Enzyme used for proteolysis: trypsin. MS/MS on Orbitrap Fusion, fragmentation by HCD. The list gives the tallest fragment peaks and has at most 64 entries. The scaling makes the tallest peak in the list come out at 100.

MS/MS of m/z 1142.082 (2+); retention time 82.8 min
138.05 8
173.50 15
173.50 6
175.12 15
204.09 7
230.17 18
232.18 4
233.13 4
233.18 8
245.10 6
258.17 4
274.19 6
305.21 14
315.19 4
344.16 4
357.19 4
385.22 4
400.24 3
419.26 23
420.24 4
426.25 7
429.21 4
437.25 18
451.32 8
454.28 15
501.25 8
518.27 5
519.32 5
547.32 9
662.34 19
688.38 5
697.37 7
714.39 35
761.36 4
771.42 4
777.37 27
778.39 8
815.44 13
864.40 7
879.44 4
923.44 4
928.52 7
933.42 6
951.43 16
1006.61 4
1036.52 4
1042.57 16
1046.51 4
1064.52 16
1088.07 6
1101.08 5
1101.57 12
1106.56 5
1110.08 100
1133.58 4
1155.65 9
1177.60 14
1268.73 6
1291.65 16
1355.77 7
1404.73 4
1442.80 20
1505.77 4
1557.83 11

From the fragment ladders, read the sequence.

The neutral mass calculated from the precursor m/z 1142.082 and charge 2+ is 2282.149 Da.

y series | from C-terminus | start H2O + H+ (19.018):
y1 175.12: +156.10 = R
y2 274.19: +99.07 = V
y4 518.27: +244.08 = possibly D + E, or M(+15.99) + P (order not shown)
y6 778.39: +260.12 = possibly L/I + M(+15.99), or P + Y (order not shown)
y7 879.44: +101.05 = T
y9 1106.56: +227.12 = possibly A + R, or L/I + N, or Q + V (order not shown)
From: last y ion; to: whole peptide (MH+); difference: 1176.60 = a gap of unknown composition

b ions read from the N-terminal end; the starting point is a proton (1.007):
b1 419.26: +418.25 = N with the terminal +304.21
b2 547.32: +128.06 = Q
b3 662.34: +115.02 = D
b4 777.37: +115.03 = D
b5 864.40: +87.03 = S
b6 951.43: +87.03 = S
b7 1064.52: +113.09 = L/I
b8 1177.60: +113.08 = L/I
b9 1291.65: +114.05 = N
b10 1404.73: +113.08 = L/I
b11 1505.77: +101.04 = T

Reading, N- to C-terminus: (+304.21)-NQDDSSLLNLT<260.12><244.08>VR (unresolved stretches are given as masses). Any L could be I.

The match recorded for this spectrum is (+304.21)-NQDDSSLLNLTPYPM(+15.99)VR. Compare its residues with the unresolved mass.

260.12: PY, 260.116 by calculation
244.08: PM(+15.99), 244.088 by calculation
Calculated mass 2282.154 Da; observed 2282.149 Da.

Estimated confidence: 99%
Identified fragments: 175.12 is y1+, 274.19 is y2+, 305.21 is tag ion, 344.16 is internal PM(+15.99)V, 419.26 is b1+, 454.28 is y4-CH4SO+, 501.25 is y4-NH3+, 518.27 is y4+, 519.32 is a2+, 547.32 is b2+, 662.34 is b3+, 714.39 is y6-CH4SO+, 761.36 is y6-NH3+, 777.37 is b4+, 778.39 is y6+, 815.44 is y7-CH4SO+, 864.40 is b5+, 879.44 is y7+, 923.44 is a6+, 928.52 is y8-CH4SO+, 933.42 is b6-H2O+, 951.43 is b6+, 1036.52 is a7+, 1042.57 is y9-CH4SO+, 1046.51 is b7-H2O+, 1064.52 is b7+, 1106.56 is y9+, 1110.08 is parent-CH4SO++, 1133.58 is parent-NH3++, 1155.65 is y10-CH4SO+, 1177.60 is b8+, 1268.73 is y11-CH4SO+, 1291.65 is b9+, 1355.77 is y12-CH4SO+, 1404.73 is b10+, 1442.80 is y13-CH4SO+, 1505.77 is b11+, 1557.83 is y14-CH4SO+